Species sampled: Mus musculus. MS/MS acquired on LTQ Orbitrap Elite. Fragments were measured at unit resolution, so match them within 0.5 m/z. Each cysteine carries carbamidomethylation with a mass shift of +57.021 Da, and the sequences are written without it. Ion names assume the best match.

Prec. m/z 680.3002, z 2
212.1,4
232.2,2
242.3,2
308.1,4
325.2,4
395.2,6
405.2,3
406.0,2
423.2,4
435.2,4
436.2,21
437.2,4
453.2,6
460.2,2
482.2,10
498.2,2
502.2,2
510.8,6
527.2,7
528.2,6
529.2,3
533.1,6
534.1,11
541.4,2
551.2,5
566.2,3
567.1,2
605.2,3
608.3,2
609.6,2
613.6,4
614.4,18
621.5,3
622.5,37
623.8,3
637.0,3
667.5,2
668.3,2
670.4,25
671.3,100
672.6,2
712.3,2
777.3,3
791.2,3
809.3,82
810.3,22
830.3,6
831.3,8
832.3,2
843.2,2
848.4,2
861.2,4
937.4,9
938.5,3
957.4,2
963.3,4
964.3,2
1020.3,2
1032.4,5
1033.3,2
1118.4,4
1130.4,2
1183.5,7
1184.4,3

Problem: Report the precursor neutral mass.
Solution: The expression (m/z − 1.00728) × 2 evaluates to 1358.586 Da.

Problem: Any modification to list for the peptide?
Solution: Yep: phosphorylation on T3.

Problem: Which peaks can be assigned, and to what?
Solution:
mz,ion
232.2,y2
325.2,b3-H3PO4
423.2,b3
453.2,b4-H3PO4
482.2,y4
510.8,y9-H3PO4++
534.1,b4-NH3
551.2,b4
566.2,y5-NH3
671.3,prec-H2O++
712.3,y6
777.3,b6
809.3,y7
810.3,y7 M+1
861.2,b7-NH3
937.4,y8
938.5,y8 M+1
1118.4,y9

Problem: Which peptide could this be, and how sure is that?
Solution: QLT[Phospho]QPETSYGR, confident

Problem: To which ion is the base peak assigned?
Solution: m/z 671.3 is due to prec-H2O++, that is, the whole peptide after loss of water.

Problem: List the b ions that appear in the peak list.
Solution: b3, b4 and b6.

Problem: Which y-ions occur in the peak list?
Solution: y2, y4, y6, y7, y8 and y9.